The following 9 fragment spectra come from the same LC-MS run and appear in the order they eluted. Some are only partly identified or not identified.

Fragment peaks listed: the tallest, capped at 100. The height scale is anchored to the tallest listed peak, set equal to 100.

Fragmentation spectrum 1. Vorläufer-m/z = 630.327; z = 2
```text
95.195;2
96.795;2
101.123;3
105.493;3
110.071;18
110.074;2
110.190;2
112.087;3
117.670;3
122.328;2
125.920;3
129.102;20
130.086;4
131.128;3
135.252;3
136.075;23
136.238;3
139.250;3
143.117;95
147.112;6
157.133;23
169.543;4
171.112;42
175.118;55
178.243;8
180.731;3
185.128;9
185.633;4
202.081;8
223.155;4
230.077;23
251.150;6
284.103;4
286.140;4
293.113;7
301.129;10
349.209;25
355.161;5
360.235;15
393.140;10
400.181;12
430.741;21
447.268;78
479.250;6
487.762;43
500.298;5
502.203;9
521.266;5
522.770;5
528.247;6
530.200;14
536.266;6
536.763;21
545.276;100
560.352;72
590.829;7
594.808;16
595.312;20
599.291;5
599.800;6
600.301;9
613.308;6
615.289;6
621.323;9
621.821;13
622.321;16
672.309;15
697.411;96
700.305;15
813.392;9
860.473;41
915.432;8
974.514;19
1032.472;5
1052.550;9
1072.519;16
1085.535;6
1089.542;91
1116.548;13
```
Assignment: no confident match
Some peaks fit a peptide that may have been co-isolated: AVNNYHISGKR, 2+, precursor 629.84. Ions: b2 171.112, y1 175.118, y3 360.235, y4 447.268, y5 560.352, y6 697.411, y7 860.473, y8 974.514

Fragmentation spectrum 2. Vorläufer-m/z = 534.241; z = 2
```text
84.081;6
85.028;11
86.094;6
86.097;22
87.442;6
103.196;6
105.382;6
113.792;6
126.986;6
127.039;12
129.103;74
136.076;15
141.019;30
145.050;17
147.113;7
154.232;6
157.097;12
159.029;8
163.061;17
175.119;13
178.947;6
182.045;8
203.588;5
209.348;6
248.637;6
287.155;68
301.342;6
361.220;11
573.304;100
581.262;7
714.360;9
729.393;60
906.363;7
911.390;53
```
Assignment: not identified

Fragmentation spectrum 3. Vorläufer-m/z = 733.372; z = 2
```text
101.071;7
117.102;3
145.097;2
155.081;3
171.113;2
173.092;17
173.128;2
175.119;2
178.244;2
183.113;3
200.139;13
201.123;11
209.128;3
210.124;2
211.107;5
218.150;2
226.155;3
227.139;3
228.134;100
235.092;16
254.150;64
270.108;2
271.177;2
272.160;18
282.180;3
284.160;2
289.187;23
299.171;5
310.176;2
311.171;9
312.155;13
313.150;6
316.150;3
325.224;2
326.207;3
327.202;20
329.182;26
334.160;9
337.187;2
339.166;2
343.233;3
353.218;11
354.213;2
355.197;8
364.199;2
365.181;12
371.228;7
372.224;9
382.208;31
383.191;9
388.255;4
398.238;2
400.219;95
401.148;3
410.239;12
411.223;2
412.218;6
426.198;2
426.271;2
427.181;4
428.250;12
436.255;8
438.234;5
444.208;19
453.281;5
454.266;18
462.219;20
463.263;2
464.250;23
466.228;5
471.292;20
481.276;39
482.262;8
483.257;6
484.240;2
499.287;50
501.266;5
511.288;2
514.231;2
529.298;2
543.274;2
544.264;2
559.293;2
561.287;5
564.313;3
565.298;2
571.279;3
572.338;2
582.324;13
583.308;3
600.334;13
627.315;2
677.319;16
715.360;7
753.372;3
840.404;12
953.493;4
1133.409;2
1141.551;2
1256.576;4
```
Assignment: none found

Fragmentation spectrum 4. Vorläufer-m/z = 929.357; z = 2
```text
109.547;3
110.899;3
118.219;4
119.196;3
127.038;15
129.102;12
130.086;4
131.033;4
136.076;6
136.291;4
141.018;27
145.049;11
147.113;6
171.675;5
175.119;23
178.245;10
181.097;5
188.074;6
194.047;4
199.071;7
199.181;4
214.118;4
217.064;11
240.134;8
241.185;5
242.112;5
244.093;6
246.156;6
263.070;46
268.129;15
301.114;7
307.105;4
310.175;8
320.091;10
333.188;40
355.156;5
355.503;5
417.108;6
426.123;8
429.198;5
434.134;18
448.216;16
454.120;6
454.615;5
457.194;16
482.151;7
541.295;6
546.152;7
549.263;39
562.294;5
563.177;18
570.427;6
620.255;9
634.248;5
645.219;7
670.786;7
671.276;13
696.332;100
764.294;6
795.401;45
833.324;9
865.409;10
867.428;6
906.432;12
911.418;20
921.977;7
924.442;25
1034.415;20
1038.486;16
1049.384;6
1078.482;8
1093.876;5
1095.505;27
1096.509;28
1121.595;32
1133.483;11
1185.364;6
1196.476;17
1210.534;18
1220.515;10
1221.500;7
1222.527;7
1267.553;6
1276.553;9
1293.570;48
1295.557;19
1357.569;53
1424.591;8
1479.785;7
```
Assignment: no confident match

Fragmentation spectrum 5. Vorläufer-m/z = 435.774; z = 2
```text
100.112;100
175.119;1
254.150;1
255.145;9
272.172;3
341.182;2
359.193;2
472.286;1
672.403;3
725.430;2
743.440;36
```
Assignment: unidentified

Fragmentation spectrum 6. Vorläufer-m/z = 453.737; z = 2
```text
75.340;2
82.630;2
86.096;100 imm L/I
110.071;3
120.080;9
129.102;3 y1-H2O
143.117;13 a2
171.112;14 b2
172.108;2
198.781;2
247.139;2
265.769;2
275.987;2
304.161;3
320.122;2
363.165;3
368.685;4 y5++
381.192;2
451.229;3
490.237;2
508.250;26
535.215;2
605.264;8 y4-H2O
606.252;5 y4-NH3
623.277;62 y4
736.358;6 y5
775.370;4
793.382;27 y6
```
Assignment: LGIC(+57.02)C(+57.02)RK
Probability correct: 0.65
Alternatives: anything else (confidence 0.35)

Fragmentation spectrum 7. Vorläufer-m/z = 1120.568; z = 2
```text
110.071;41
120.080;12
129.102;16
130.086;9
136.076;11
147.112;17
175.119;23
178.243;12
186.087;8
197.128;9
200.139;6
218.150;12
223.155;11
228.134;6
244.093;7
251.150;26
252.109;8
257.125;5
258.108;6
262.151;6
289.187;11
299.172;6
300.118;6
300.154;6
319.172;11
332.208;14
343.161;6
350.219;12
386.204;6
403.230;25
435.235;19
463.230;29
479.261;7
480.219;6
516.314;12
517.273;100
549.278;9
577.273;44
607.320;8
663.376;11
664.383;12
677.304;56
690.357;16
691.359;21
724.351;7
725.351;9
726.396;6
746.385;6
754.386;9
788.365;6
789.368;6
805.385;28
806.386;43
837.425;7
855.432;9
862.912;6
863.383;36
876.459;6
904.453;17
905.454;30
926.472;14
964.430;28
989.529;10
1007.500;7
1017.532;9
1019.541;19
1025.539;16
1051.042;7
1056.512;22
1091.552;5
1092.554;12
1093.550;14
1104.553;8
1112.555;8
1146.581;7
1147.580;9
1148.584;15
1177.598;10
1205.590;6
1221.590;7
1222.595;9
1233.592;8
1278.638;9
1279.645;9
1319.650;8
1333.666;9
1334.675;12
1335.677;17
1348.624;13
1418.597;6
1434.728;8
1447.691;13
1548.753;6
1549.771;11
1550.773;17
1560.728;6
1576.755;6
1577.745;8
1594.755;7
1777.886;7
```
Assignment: no peptide assigned

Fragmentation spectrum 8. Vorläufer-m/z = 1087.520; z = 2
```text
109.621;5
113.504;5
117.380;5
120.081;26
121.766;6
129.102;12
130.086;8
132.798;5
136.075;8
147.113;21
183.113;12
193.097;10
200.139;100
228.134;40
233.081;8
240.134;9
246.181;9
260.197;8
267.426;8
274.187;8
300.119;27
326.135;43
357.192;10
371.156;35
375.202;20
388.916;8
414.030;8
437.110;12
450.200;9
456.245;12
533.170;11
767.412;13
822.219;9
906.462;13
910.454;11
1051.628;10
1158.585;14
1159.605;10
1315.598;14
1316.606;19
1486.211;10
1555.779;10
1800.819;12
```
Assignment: unknown

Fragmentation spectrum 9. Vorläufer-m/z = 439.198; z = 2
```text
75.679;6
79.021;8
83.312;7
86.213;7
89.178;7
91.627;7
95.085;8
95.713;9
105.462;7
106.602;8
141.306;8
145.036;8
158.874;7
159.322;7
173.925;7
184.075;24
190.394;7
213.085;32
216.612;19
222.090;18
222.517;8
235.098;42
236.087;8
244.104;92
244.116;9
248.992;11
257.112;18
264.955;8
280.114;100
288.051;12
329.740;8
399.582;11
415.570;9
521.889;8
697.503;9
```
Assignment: none found

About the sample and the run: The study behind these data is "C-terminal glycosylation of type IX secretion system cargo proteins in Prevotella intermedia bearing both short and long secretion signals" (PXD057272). This one is from Prevotella intermedia ATCC 25611 = DSM 20706. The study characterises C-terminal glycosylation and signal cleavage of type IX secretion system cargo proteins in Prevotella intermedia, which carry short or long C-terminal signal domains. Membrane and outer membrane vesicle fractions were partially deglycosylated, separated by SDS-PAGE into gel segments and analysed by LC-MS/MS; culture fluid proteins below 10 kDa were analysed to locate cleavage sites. Sample details: strain: ATCC 25611; medium: brain-heart infusion and tryptic soy broth with hemin, vitamin K and cysteine; time: 24 h growth. Proteolysis: trypsin. Acquisition instrument: Orbitrap Fusion Lumos.